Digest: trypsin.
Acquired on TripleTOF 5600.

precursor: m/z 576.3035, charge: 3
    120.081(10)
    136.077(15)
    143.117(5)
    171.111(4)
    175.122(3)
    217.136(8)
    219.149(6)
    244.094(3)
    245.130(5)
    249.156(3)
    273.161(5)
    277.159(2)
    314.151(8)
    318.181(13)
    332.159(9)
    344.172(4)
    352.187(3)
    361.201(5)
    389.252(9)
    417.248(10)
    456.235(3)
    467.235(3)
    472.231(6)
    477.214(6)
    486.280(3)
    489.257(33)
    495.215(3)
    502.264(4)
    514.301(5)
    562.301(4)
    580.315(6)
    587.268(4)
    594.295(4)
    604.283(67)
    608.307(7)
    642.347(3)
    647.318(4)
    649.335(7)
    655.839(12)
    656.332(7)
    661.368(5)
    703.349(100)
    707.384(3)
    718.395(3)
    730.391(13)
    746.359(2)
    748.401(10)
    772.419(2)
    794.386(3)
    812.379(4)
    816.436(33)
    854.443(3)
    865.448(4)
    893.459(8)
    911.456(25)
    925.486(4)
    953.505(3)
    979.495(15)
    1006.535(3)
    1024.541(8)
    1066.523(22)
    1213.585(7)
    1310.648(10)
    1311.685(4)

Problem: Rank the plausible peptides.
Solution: VAFVPFSYLVDQWR [99%]

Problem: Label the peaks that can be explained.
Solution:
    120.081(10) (Imm-F)
    136.077(15) (Imm-Y)
    143.117(5) (a2)
    171.111(4) (b2)
    175.122(3) (y1)
    217.136(8) (n/a)
    219.149(6) (n/a)
    244.094(3) (n/a)
    245.130(5) (y3++)
    249.156(3) (n/a)
    273.161(5) (n/a)
    277.159(2) (n/a)
    314.151(8) (internal PFS-H2O)
    318.181(13) (b3)
    332.159(9) (internal PFS)
    344.172(4) (y2-NH3)
    352.187(3) (y5++)
    361.201(5) (y2)
    389.252(9) (a4)
    417.248(10) (b4)
    456.235(3) (n/a)
    467.235(3) (n/a)
    472.231(6) (y3-NH3)
    477.214(6) (n/a)
    486.280(3) (n/a)
    489.257(33) (y3)
    495.215(3) (n/a)
    502.264(4) (n/a)
    514.301(5) (b5)
    562.301(4) (n/a)
    580.315(6) (n/a)
    587.268(4) (y4-NH3)
    594.295(4) (n/a)
    604.283(67) (y4)
    608.307(7) (internal PFSYL)
    642.347(3) (n/a)
    647.318(4) (y10-NH3++)
    649.335(7) (n/a)
    655.839(12) (y10++)
    656.332(7) (n/a)
    661.368(5) (b6)
    703.349(100) (y5)
    707.384(3) (n/a)
    718.395(3) (n/a)
    730.391(13) (b7-H2O)
    746.359(2) (n/a)
    748.401(10) (b7)
    772.419(2) (n/a)
    794.386(3) (n/a)
    812.379(4) (n/a)
    816.436(33) (y6)
    854.443(3) (n/a)
    865.448(4) (n/a)
    893.459(8) (b8-H2O)
    911.456(25) (b8)
    925.486(4) (n/a)
    953.505(3) (n/a)
    979.495(15) (y7)
    1006.535(3) (b9-H2O)
    1024.541(8) (b9)
    1066.523(22) (y8)
    1213.585(7) (y9)
    1310.648(10) (y10)
    1311.685(4) (n/a)

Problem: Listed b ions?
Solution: b2, b3, b4, b5, b6, b7, b8 and b9.

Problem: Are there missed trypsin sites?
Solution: Count: 0.